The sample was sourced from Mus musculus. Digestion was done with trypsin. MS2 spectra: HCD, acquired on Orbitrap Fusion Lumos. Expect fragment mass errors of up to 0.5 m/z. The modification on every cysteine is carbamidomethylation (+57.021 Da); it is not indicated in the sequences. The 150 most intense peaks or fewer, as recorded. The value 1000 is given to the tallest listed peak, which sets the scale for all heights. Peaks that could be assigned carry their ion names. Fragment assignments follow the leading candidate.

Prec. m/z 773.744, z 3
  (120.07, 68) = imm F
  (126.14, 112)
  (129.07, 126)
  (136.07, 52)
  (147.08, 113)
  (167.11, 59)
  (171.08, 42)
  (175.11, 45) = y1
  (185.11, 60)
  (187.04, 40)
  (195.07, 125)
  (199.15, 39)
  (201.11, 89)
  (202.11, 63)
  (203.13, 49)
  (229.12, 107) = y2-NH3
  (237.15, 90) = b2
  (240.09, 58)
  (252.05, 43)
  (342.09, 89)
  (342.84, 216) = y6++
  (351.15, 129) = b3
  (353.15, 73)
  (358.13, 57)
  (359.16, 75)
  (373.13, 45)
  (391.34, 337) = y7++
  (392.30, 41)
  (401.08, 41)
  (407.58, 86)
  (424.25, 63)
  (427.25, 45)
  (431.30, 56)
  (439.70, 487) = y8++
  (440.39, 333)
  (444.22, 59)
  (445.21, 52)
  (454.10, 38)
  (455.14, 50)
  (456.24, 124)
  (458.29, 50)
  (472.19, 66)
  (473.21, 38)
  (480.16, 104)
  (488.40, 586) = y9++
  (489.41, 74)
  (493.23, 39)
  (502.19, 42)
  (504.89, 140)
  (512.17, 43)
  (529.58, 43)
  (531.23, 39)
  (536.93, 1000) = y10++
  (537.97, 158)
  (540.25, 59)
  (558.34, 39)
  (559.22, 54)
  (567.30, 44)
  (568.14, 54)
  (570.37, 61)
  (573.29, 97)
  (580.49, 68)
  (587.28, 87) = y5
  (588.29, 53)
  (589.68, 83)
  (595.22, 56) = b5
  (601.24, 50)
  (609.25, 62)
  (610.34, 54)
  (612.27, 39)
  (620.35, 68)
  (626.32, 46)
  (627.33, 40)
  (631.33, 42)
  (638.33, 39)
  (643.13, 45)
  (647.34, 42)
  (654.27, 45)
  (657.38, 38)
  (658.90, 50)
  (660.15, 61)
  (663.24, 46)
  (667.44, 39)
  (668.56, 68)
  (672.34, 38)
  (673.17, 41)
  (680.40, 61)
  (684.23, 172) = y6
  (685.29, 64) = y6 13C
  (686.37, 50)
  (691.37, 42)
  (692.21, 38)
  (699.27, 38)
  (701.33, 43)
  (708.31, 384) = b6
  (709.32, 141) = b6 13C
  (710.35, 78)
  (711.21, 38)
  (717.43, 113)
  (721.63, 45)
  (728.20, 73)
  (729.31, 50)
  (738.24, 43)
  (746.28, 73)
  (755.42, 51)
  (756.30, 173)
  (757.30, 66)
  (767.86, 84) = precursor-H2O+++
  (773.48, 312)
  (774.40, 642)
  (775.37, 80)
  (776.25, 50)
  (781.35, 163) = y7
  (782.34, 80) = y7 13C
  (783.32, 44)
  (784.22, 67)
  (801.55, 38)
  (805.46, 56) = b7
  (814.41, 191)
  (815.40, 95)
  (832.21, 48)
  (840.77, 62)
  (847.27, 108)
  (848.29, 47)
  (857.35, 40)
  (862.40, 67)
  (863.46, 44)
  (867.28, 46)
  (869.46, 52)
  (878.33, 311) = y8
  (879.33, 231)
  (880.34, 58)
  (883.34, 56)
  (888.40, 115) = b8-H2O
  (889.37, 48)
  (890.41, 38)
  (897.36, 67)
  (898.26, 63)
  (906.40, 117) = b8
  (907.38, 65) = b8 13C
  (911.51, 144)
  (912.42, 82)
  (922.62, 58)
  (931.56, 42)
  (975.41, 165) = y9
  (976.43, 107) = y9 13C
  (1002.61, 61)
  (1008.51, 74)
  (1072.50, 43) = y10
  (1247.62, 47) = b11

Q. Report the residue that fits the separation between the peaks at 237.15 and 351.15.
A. Gap of 114.00 observed, consistent with residue mass 114.04 for asparagine (N).

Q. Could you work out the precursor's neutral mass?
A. Applying (m/z − 1.00728) × 3 yields 2318.210 Da.

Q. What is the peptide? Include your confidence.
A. VHNPFLPTPMLPPPPPPPM(ox)AR, probability 0.99

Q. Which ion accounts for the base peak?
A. Peak m/z 536.93 -> y10++: the last 10 residues (PPPPPPPMAR), charge 2+.

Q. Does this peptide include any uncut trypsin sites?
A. Missed sites: 0.